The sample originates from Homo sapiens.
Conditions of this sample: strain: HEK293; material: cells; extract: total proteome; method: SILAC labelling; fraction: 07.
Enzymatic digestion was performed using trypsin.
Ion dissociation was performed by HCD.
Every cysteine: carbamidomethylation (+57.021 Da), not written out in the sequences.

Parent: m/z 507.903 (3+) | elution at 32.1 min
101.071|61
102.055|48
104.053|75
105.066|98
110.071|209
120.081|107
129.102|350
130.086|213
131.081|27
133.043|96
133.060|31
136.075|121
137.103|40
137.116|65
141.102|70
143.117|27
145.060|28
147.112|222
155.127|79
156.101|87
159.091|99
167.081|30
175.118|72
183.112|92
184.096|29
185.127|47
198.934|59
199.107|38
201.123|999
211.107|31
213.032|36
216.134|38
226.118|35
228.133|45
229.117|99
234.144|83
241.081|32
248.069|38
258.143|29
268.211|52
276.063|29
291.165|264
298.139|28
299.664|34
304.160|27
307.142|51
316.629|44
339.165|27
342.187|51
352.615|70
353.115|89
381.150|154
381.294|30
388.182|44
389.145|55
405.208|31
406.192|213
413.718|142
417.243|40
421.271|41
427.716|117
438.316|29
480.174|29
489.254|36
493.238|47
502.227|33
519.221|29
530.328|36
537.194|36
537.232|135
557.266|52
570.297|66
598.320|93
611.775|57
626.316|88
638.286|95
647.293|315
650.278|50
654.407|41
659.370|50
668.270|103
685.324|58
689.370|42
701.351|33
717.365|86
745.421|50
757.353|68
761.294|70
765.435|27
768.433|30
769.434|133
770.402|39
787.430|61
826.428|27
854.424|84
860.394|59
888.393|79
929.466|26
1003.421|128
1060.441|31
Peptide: DIANRFHMMN[Deamidated]GSK
How sure: confident
Modified residues: deamidation on N10
Chemical formula: C63H100N20O20S2
Theoretical neutral mass: 1520.6864 Da
Backbone bonds with an ion: 10 of 12
Protein match: Isoleucine--tRNA ligase, mitochondrial (IARS2, Q9NSE4)
Residues: 134-146
Protein's organism: Homo sapiens
Residues whose order the peaks leave open: D1-I2, N4-R5
Ions assigned:
* 147.112 = y1 +K
* 234.144 = y2 +S
* 291.165 = y3 +G
* 406.192 = y4 +N[Deamidated]
* 537.232 = y5 +M
* 668.270 = y6 +M
* 611.775 = y10²⁺
* 647.293 = y11²⁺ +A
* 229.117 = b2 +DI
* 570.297 = b5 +ANR
* 717.365 = b6 +F
* 854.424 = b7 +H
* 427.716 = b7²⁺
* 493.238 = b8²⁺ +M
* 129.102 = y1-H2O
* 130.086 = y1-NH3
* 216.134 = y2-H2O
* 388.182 = y4-H2O
* 519.221 = y5-H2O
* 638.286 = y11-H2O²⁺
* 211.107 = b2-H2O
* 201.123 = a2
* 689.370 = a6
* 826.428 = a7
* 502.227 = parent-NH3³⁺
* 145.060 = int. GS
* 185.127 = int. IA
* 342.187 = int. ANR
* 489.254 = int. ANRF
* 104.053 = Imm-M
* 110.071 = Imm-H
* 120.081 = Imm-F